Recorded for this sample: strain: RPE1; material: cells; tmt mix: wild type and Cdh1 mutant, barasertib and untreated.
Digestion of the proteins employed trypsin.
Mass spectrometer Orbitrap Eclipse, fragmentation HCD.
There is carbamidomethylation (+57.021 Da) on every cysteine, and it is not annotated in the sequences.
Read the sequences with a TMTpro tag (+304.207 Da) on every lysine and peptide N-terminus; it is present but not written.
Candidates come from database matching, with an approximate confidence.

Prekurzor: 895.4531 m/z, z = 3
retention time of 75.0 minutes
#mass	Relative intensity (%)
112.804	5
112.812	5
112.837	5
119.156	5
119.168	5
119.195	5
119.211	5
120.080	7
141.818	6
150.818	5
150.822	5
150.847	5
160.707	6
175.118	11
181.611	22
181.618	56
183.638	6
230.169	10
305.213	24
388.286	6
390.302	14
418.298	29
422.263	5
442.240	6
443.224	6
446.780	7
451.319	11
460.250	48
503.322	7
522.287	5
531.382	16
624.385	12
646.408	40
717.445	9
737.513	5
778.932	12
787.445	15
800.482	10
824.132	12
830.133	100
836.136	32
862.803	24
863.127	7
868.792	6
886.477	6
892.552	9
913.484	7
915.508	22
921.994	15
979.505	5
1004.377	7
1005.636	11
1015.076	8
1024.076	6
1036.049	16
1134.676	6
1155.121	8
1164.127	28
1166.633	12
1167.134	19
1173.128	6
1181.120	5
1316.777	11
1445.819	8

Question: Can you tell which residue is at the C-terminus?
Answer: R, that is, arginine.

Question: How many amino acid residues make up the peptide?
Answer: A total of 17 residues.

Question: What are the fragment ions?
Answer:
m/z 175.118: y_1
m/z 305.213: whole tag
m/z 390.302: a_1
m/z 418.298: b_1
m/z 442.240: y_4-H2O
m/z 443.224: y_4-NH3
m/z 446.780: y_5²⁺
m/z 460.250: y_4
m/z 503.322: y_6²⁺
m/z 531.382: b_2
m/z 624.385: y_8²⁺
m/z 646.408: b_3
m/z 717.445: b_4
m/z 787.445: y_11-H3PO4²⁺
m/z 800.482: b_5-H3PO4
m/z 892.552: y_5
m/z 915.508: b_6-H3PO4
m/z 1005.636: y_6
m/z 1134.676: y_7
m/z 1316.777: y_9-H3PO4
m/z 1445.819: y_10-H3PO4

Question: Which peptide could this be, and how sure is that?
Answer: {"ILDAT(+79.97)DQES(+79.97)LELKPTSR": "confident"}

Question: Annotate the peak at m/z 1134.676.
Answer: m/z 1134.676 is labelled y_7, which refers to the last 7 residues (ELKPTSR), charge 1+.

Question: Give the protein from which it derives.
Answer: Dyslexia-associated protein KIAA0319-like protein (KIAA0319L, Q8IZA0), residues 970 to 986.

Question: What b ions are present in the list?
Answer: b1, b2, b3 and b4.